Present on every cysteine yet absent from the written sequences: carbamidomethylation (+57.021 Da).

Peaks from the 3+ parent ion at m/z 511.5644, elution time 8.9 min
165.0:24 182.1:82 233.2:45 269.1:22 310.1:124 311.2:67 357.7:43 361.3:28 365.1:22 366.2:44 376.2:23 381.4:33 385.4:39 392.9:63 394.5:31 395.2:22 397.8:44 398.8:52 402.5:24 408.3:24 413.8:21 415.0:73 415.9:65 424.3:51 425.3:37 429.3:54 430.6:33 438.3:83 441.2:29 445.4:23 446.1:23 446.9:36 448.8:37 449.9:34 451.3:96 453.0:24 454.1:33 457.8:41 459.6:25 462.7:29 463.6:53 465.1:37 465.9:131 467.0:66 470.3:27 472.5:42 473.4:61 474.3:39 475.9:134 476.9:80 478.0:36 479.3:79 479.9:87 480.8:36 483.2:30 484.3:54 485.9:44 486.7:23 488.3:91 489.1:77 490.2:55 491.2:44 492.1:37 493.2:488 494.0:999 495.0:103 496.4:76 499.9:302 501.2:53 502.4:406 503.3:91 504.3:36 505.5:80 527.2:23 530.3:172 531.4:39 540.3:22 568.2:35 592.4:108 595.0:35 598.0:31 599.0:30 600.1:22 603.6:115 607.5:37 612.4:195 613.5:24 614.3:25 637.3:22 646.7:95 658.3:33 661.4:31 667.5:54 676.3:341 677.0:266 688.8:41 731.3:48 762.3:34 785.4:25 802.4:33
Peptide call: THSQGGYGSQGYKY, 99%
Chemical formula: C67H93N19O23 | Error: +1.4 ppm | Intensity explained: 30% | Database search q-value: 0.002 | Precursor neutral mass: 1531.671 Da | Cleavage: one end was not made by the enzyme | Order not fixed by the main ion series: T1-G6, G8-S9, G11-Y12
Interpreted peaks:
y1: 182.1
y2: 310.1
y4: 530.3
y5: 658.3
y7: 802.4
b6: 568.2
b7: 731.3
b9^2: 438.3
b10^2: 502.4
b12^2: 612.4
b13^2: 676.3
b13^3: 451.3
b5-H2O or b10-H2O^2: 493.2
parent-H2O^3: 505.5
y4 isotope: 531.4

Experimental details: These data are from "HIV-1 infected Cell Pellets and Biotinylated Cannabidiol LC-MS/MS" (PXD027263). This one is from Homo sapiens. The sample: strain: U1 (HIV-1 infected promonocytic cell line); material: cell lysate, monocytes; treatment: D-biotin (control bait); extract: streptavidin pull-down, high salt wash (TNE300 + 0.1% NP40). Digestion was done with trypsin. Instrument = Orbitrap Fusion; fragmentation = CID. Low-resolution MS/MS; allow 0.5 m/z on fragment masses.